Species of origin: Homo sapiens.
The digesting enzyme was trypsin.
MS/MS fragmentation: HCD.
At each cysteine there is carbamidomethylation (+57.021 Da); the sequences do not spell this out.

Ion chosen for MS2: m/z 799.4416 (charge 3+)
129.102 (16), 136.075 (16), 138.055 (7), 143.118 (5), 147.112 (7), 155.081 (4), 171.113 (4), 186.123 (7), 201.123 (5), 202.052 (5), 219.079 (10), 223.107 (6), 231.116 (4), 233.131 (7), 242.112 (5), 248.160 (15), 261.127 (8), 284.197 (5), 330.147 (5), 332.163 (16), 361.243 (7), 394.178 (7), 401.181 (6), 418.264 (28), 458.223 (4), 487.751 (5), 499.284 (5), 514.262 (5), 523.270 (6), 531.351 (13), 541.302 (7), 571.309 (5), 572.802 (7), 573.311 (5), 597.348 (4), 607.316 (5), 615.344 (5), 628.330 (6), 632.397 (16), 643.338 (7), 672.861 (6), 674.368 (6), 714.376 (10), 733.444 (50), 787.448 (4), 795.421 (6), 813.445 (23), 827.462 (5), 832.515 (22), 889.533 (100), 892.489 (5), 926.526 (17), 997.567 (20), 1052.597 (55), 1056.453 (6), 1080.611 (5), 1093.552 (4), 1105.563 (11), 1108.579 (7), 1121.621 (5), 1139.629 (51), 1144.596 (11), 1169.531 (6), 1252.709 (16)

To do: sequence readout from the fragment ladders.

The precursor m/z of 799.4416 at charge 3+ translates to a neutral mass of 2395.303 Da.

Take water plus a proton (19.018) as the start and read the y series from the C-terminus:
y1 147.112: +128.094 = K
y2 248.160: +101.048 = T
y3 361.243: +113.083 = L/I
y4 418.264: +57.021 = G
y5 531.351: +113.087 = L/I
y6 632.397: +101.046 = T
y7 733.444: +101.047 = T
y8 832.515: +99.071 = V
y9 889.533: +57.018 = G
y10 1052.597: +163.064 = Y
y11 1139.629: +87.032 = S
y12 1252.709: +113.080 = L/I
Delta (MH+ - last y): 1143.60 = a stretch that the mass alone does not identify

Starting from a proton (1.007), the b series reads from the N-terminus:
b2 186.123: +185.116 = perhaps G + K (order unknown)
b ion 643.338: +457.215 = a stretch that the mass alone does not identify
b ion 714.376: +71.038 = A
b ion 813.445: +99.069 = V
b ion 926.526: +113.081 = L/I
b ion 997.567: +71.041 = A
b ion 1144.596: +147.029 = M(+15.99)

Combined: (185.116 Da)(457.215 Da)AVLAM(ox)LSYGVTTLGLTK. These steps give only the mass of each gap. Read L as L or I.

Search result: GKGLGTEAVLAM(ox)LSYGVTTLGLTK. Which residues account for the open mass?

Gap 185.116 -> GK (185.116)
Gap 457.215 -> GLGTE (457.217)
The whole peptide comes to 2395.303 Da, against 2395.303 measured.

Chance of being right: 99%
Assigned peaks: y1 at 147.112 | y2 at 248.160 | y3 at 361.243 | y4 at 418.264 | y5 at 531.351 | y6 at 632.397 | y7 at 733.444 | y8 at 832.515 | y9 at 889.533 | y10 at 1052.597 | y11 at 1139.629 | y12 at 1252.709 | b2 at 186.123 | b7 at 643.338 | b8 at 714.376 | b9 at 813.445 | b10 at 926.526 | b11 at 997.567 | b11(2+) at 499.284 | b12 at 1144.596 | b12(2+) at 572.802 | b14(2+) at 672.861 | y1-H2O at 129.102 | y4-NH3(2+) at 201.123 | y11-H2O at 1121.621 | a7 at 615.344 | int. GL-CO at 143.118 | int. GL at 171.113 | int. AM(ox) at 219.079 | int. M(ox)L-CO at 233.131 | int. M(ox)L at 261.127 | int. AVL at 284.197 | int. LAM(ox) at 332.163 | imm Y at 136.075